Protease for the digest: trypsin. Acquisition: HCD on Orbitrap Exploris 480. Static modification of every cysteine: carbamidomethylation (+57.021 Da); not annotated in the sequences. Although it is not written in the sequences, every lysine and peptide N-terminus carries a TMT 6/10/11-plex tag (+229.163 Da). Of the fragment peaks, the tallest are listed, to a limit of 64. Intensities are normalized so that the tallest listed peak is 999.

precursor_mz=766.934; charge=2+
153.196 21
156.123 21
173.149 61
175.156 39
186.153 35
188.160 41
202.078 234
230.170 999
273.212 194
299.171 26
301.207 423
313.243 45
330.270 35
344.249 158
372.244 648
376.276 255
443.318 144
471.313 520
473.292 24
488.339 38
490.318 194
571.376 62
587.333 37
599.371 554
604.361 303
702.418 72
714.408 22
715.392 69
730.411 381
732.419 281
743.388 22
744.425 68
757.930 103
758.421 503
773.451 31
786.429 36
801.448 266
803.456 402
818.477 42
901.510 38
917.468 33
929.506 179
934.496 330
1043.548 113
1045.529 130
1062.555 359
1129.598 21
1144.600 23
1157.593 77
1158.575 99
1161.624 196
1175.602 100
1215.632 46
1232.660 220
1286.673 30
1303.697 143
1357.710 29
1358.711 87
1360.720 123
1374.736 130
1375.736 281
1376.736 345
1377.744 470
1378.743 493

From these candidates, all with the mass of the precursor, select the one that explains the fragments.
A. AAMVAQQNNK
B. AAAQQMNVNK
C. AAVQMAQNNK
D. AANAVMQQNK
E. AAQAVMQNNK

Which one? C, AAVQMAQNNK.

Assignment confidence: confident, 99%
Fragment annotation: 230.170 = intact tag, 273.212 = a(1), 299.171 = int AVQ, 301.207 = b(1), 344.249 = a(2), 372.244 = b(2), 376.276 = y(1), 443.318 = a(3), 471.313 = b(3), 473.292 = y(2)-NH3, 490.318 = y(2), 571.376 = a(4), 587.333 = y(3)-NH3, 599.371 = b(4), 604.361 = y(3), 702.418 = a(5), 714.408 = y(4)-H2O, 715.392 = y(4)-NH3, 730.411 = b(5), 732.419 = y(4), 757.930 = precursor-H2O^2+, 758.421 = precursor-NH3^2+, 773.451 = a(6), 786.429 = y(5)-NH3, 801.448 = b(6), 803.456 = y(5), 901.510 = a(7), 917.468 = y(6)-NH3, 929.506 = b(7), 934.496 = y(6), 1043.548 = b(8), 1045.529 = y(7)-NH3, 1062.555 = y(7), 1129.598 = a(9), 1144.600 = y(8)-NH3, 1157.593 = b(9), 1161.624 = y(8), 1215.632 = y(9)-NH3, 1232.660 = y(9)